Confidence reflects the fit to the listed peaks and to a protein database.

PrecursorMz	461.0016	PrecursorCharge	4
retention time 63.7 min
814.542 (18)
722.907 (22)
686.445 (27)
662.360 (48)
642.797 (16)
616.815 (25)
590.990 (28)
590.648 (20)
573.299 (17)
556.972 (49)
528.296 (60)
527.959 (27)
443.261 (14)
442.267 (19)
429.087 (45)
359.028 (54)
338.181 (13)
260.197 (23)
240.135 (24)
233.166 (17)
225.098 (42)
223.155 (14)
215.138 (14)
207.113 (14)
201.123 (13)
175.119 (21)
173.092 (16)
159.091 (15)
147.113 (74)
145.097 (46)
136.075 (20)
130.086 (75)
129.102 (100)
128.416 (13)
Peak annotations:
ion	m/z
y1 +K	147.113
y2 +L	260.197
y6	686.445
y7 +K	814.542
y12(2+)	722.907
y13(3+) +H	527.959
y14(3+) +S	556.972
y15(3+) +T	590.648
b2 +AT	173.092
b11(2+)	642.797
y1-H2O	129.102
y1-NH3	130.086
a2	145.097
internal SHI	338.181
internal KEIA	442.267
Likeliest peptide: ATSHIC(cam)EVEKEIALLK
P(correct): 99%
PTMs: carbamidomethylation on C6
Elemental formula: C80H137N21O26S
Precursor error: +0.5 ppm
Intensity explained: 52%
Neutral mass: 1839.977 Da
Order not fixed by the main ion series: I5-E9, I12-L14

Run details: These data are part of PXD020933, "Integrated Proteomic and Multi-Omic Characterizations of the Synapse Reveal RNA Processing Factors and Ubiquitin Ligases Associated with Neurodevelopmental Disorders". The study covers Homo sapiens and Mus musculus. Enzymatic digestion was performed using trypsin. Spectra were recorded on Q Exactive using HCD fragmentation.